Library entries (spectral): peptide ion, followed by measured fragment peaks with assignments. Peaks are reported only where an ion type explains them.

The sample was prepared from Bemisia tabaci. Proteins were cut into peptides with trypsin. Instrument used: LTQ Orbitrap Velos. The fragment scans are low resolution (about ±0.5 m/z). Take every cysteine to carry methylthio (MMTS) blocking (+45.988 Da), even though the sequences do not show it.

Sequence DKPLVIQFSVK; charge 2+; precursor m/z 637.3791
x=226.16 y=149 b2-H2O; x=244.19 y=64 b2
x=480.42 y=22 y4; x=515.89 y=715 y9++
x=536.35 y=34 b5-NH3; x=553.26 y=114 b5
x=554.31 y=12 b5 iso1; x=579.97 y=247 y10++
x=608.29 y=42 y5; x=609.47 y=15 y5 iso1
x=628.55 y=288 prec-H2O++; x=666.28 y=24 b6
x=721.40 y=286 y6; x=722.42 y=63 y6 iso1
x=794.50 y=24 b7; x=820.45 y=116 y7
x=821.45 y=39 y7 iso1; x=933.47 y=48 y8
x=934.57 y=20 y8 iso1; x=1030.49 y=1000 y9
x=1031.47 y=414 y9 iso1
Conf.: near certain, 99%

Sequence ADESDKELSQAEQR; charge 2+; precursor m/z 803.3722
x=500.27 y=106 b5-H2O; x=503.34 y=183 y4
x=518.21 y=77 b5; x=544.90 y=214 y9++
x=602.42 y=98 y10++; x=613.27 y=50 y5-H2O
x=628.30 y=51 b6-H2O; x=631.29 y=174 y5
x=632.27 y=92 y5 iso1; x=645.94 y=301 y11++
x=710.54 y=1000 y12++; x=718.34 y=700 y6
x=719.38 y=145 y6 iso1; x=768.06 y=165 y13++
x=775.33 y=201 b7; x=794.15 y=475 prec-H2O++
x=831.40 y=684 y7; x=832.37 y=249 y7 iso1
x=870.40 y=46 b8-H2O; x=888.31 y=206 b8
x=942.40 y=89 y8-H2O; x=960.38 y=577 y8
x=961.36 y=228 y8 iso1; x=975.34 y=54 b9
x=1088.44 y=252 y9; x=1089.46 y=88 y9 iso1
x=1303.36 y=102 b12; x=1304.35 y=52 b12 iso1
Conf.: near certain, 99%